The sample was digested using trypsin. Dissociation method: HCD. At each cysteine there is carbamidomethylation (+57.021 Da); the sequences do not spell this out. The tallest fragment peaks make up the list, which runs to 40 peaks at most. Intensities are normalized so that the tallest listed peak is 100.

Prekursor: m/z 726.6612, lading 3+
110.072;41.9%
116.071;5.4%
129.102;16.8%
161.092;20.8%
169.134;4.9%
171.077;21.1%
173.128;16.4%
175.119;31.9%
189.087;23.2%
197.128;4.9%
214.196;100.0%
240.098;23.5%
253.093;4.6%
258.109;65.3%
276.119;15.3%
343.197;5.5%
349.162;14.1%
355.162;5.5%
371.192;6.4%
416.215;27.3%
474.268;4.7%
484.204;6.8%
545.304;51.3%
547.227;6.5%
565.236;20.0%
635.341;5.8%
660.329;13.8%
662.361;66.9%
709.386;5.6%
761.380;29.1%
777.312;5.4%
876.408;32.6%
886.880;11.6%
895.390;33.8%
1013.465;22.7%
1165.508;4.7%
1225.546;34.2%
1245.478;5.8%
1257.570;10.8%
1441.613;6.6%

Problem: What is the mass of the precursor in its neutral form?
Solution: Computed: 2176.962 Da. Method: (m/z − 1.00728) × 3.

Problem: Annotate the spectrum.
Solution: {"175.12": "y(1) +R", "474.27": "y(4) +GLE", "545.30": "y(5) +A", "660.33": "y(6) +D", "761.38": "y(7) +T", "876.41": "y(8) +D", "1013.47": "y(9) +H", "1225.55": "y(11) +PD", "1441.61": "y(13) +SE", "895.39": "y(16)^2+ +PNH", "189.09": "b(2) +TS", "276.12": "b(3) +S", "1165.51": "b(11)", "886.88": "y(16)-NH3^2+", "171.08": "b(2)-H2O", "258.11": "b(3)-H2O", "371.19": "b(4)-H2O", "161.09": "a(2)", "253.09": "int(DH)", "349.16": "int(PNH)", "565.24": "int(PNHSE)", "110.07": "immonium H"}

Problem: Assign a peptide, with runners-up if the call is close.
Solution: TSSLPNHSEPDHDTDAGLER
P(correct): 0.99
Not ruled out: none

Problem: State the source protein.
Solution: Protein virilizer homolog (VIRMA, Q69YN4, Homo sapiens), residues 577 to 596.

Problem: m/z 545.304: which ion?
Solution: For m/z 545.304, the assignment is y(5): the last 5 residues (AGLER), charge 1+.